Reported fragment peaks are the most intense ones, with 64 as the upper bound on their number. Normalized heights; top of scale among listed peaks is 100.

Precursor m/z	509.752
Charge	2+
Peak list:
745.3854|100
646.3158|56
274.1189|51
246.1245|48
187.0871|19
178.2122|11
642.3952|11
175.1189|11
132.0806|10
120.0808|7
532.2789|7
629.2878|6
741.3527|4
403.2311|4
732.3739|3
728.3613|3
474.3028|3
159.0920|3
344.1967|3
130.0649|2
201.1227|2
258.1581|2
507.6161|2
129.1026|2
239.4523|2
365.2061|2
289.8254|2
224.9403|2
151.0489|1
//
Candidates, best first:
#1 SWVNELDR (confident)
Chemical formula: C44H67N13O15
Theoretical neutral mass: 1017.4880 Da
Bond coverage: 5 of 7
Order taken from the database: S1-W2, L6-D7
Peaks accounted for:
  159.0920 imm(W)
  175.1189 y1
  246.1245 a2
  274.1189 b2
  403.2311 y3
  532.2789 y4
  629.2878 y5-NH3
  646.3158 y5
  728.3613 y6-NH3
  745.3854 y6

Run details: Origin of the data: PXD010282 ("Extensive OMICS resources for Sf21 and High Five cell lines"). The study's record names Spodoptera frugiperda and Trichoplusia ni. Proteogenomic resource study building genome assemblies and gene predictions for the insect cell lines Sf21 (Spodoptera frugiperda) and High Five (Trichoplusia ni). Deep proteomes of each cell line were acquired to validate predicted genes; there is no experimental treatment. Sample conditions: strain: High Five; material: cells; extract: tryptic peptides, high pH reversed-phase prefractionated; method: MaxQuant Andromeda peak list, HCD FTMS. Proteins were cut into peptides with trypsin. Note that fragments of known charge are reported as if singly charged.